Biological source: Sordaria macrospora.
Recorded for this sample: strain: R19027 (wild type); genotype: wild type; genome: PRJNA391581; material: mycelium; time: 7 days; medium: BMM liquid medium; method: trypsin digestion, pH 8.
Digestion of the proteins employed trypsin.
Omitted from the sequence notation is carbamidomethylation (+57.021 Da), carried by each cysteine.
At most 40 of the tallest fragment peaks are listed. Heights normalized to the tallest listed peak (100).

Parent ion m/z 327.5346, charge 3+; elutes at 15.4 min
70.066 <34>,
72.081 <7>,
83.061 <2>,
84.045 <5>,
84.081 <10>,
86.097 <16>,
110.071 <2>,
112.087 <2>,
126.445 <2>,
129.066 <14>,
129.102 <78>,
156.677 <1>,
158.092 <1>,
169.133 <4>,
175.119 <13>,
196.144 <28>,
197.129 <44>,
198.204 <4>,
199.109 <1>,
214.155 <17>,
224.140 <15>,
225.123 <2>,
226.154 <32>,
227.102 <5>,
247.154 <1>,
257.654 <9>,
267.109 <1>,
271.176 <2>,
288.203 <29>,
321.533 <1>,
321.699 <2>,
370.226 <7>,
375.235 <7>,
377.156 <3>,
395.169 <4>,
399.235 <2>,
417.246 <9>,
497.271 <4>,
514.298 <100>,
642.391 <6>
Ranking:
- QIPKPEIR	very strong
Modifications: none
Formula: C44H77N13O12
Bonds covered: 6 of 7
Protein: SWR1-complex protein 3 domain-containing protein (SMACR_07455, A0A8S8ZGD9)
Residues: 813-820
Precursor neutral mass: 979.582 Da
Assignments:
175.119	y1
288.203	y2
417.246	y3
514.298	y4
257.654	y4^2
642.391	y5
321.699	y5^2
370.226	y6^2
247.154	y6^3
158.092	y1-17
271.176	y2-17
399.235	y3-18
497.271	y4-17
224.140	b2-18
225.123	b2-17
214.155	a2
321.533	parent-18^3
199.109	internal PE-28
226.154	internal PK
227.102	internal PE
70.066	P immonium
84.045	E-18 immonium
84.081	K-17 immonium
86.097	L/I immonium
112.087	R-17 immonium